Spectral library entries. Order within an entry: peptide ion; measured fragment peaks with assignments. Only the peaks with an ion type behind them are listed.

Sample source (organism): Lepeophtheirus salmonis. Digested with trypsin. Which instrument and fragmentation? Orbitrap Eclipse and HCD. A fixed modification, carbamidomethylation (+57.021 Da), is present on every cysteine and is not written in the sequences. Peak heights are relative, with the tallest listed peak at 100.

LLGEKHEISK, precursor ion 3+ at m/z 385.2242
110.071 ... 13 (imm(H)) | 129.102 ... 100 (y1-H2O) | 130.086 ... 27 (y1-NH3) | 147.113 ... 31 (y1) | 159.076 ... 11 (internal GE-CO) |
171.113 ... 11 (internal LG) | 187.072 ... 6 (internal GE) | 199.181 ... 81 (a2) | 216.134 ... 21 (y2-H2O) | 217.118 ... 4 (y2-NH3) |
227.175 ... 14 (b2) | 234.145 ... 61 (y2) | 239.115 ... 4 (internal HE-CO) | 249.097 ... 4 (internal HE-H2O) | 267.109 ... 23 (internal HE) |
307.169 ... 5 (y5^2) | 347.229 ... 18 (y3) | 362.182 ... 12 (internal HEI-H2O) | 362.704 ... 7 (y6-NH3^2) | 371.216 ... 21 (y6^2) |
380.193 ... 16 (internal HEI) | 395.204 ... 5 (internal EKH) | 426.733 ... 10 (y7-H2O^2) | 435.739 ... 5 (y7^2) | 452.225 ... 4 (internal GEKH) |
455.244 ... 18 (y8-H2O^2) | 458.260 ... 7 (y4-H2O) | 464.248 ... 86 (y8^2) | 467.226 ... 8 (internal HEIS) | 476.271 ... 20 (y4) |
508.288 ... 4 (internal KHEI) | 511.784 ... 8 (y9-H2O^2) | 520.791 ... 48 (y9^2) | 595.319 ... 13 (y5-H2O) | 613.330 ... 65 (y5) |
741.424 ... 25 (y6) | 779.442 ... 5 (a7) | 807.434 ... 19 (b7) | 870.463 ... 4 (y7) | 927.487 ... 14 (y8)
Confidence in the match: firm, 99%

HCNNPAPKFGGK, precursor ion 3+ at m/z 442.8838
110.071 ... 9 (imm(H)) | 129.102 ... 9 (y1-H2O) | 130.086 ... 2 (y1-NH3) | 133.043 ... 1 (imm(C(cam))) | 141.102 ... 3 (internal PA-CO) |
147.113 ... 2 (y1) | 169.097 ... 1 (internal PA) | 186.124 ... 2 (y2-H2O) | 204.134 ... 4 (y2) | 226.155 ... 7 (internal PK) |
255.082 ... 5 (b4-NH3^2) | 261.156 ... 6 (y3) | 263.595 ... 12 (b4^2) | 275.081 ... 2 (internal CN) | 298.096 ... 5 (b2) |
312.122 ... 4 (b5^2) | 317.190 ... 5 (y6^2) | 373.224 ... 5 (internal PKF) | 389.123 ... 2 (internal CNN) | 390.215 ... 2 (y4-H2O) |
394.129 ... 3 (b3-H2O) | 401.236 ... 2 (y8^2) | 408.224 ... 23 (y4) | 412.140 ... 3 (b3) | 430.245 ... 1 (internal PKFG) |
487.266 ... 3 (internal PKFGG) | 498.188 ... 5 (a4) | 508.171 ... 2 (b4-H2O) | 509.157 ... 3 (b4-NH3) | 526.182 ... 100 (b4) |
536.319 ... 6 (y5) | 633.371 ... 57 (y6) | 677.243 ... 1 (b6-NH3) | 694.274 ... 4 (b6) | 704.409 ... 2 (y7) |
801.459 ... 3 (y8)
Confidence in the match: firm, 99%

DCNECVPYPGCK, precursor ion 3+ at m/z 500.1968
133.043 ... 6 (imm(C(cam))) | 136.076 ... 32 (imm(Y)) | 231.113 ... 4 (y4^2) | 276.065 ... 12 (b2) | 307.144 ... 8 (y2) |
315.113 ... 9 (internal PGC) | 361.171 ... 8 (y6^2) | 364.166 ... 7 (y3) | 404.124 ... 3 (internal CNE) | 443.208 ... 5 (y4-H2O) |
461.219 ... 100 (y4) | 502.126 ... 5 (b4-NH3) | 519.152 ... 5 (b4) | 624.282 ... 10 (y5) | 662.161 ... 3 (b5-NH3) |
679.181 ... 4 (b5) | 721.334 ... 50 (y6)
Confidence in the match: firm, 99%